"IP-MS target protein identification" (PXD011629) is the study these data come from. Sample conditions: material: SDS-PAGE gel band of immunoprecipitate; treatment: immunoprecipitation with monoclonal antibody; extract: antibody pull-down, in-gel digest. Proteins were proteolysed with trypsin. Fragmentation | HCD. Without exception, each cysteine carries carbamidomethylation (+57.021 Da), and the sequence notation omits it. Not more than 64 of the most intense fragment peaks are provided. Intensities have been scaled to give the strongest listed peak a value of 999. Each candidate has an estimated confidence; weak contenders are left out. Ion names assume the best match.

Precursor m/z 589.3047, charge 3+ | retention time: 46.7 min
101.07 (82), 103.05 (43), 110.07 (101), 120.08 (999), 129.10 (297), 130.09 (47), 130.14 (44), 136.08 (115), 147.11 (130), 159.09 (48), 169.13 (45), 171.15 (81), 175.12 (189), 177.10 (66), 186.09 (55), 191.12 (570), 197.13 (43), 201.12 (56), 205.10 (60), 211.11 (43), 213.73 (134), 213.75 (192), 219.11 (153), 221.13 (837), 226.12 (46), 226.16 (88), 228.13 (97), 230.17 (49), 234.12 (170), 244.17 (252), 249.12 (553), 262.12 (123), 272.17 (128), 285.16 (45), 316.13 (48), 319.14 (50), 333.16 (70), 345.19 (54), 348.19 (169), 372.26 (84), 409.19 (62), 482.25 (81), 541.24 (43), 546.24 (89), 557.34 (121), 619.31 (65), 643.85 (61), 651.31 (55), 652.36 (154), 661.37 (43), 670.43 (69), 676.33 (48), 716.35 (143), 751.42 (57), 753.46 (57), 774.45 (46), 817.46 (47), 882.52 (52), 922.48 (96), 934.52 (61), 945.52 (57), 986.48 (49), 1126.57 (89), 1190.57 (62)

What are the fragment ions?
120.08 F immonium, 191.12 a2+, 129.10 y1-H2O+, 244.17 y2+, 219.11 b2+, 147.11 y1+, 557.34 y5+, 226.16 y2-H2O+, 372.26 y3+, 101.07 Q immonium, 333.16 b3+, 670.43 y6+, 409.19 internal-FNF, 643.85 y12++, 945.52 y8+, 753.46 y7-CH4SO+, 319.14 internal-NFG, 316.13 b3-NH3+, 130.09 y1-NH3+, 817.46 y7+, 285.16 internal-NGL

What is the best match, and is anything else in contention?
1) AFNFGNGLQM[+15.9949]LGQKPK (prob. 99%)

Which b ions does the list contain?
b2 and b3.

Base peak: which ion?
m/z 120.08 is F immonium: the immonium ion of phenylalanine.

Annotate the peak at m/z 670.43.
Peak m/z 670.43 -> y6+: the last 6 residues (LGQKPK), charge 1+.

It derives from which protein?
Fatty acid CoA ligase Acsl3 (ACSL3, O95573, Homo sapiens), residues 144 to 159.